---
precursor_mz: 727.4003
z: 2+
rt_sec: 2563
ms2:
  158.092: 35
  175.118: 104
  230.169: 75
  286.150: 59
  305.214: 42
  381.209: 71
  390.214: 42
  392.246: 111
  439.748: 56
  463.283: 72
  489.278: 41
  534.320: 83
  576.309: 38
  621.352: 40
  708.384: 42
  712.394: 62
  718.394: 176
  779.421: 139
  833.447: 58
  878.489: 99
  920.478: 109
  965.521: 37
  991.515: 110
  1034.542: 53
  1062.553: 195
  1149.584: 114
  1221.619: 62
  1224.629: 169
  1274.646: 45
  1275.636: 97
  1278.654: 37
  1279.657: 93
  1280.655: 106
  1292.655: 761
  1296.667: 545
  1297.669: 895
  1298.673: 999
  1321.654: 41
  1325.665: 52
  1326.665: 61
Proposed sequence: [+304.2071]-SAASSAVSSVGAR (prob. 99%)
Mods: a TMTpro tag on the N-terminus
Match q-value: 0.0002
Protein match: Polycystin-2 (PKD2, Q13563)
Protein positions: 125-137
Precursor neutral mass: 1452.786 Da
Residues whose order the peaks leave open: S9-A12
Ions assigned: {"158.092": "y1-17", "175.118": "y1", "286.150": "y3-17", "305.214": "whole tag", "392.246": "b1", "463.283": "b2", "489.278": "y5", "534.320": "b3", "576.309": "y6", "621.352": "b4", "708.384": "b5", "718.394": "precursor-18^2+", "779.421": "b6", "833.447": "y9", "878.489": "b7", "920.478": "y10", "965.521": "b8", "991.515": "y11", "1034.542": "b9-18", "1062.553": "y12"}

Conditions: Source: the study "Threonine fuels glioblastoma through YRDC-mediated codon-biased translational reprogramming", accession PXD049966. The specimen is from Homo sapiens. Experimental condition: strain: GSC456; material: glioblastoma stem cells; health: glioblastoma; fraction: 04. Digestion enzyme: trypsin. Fragmentation: HCD; instrument: Orbitrap Fusion Lumos.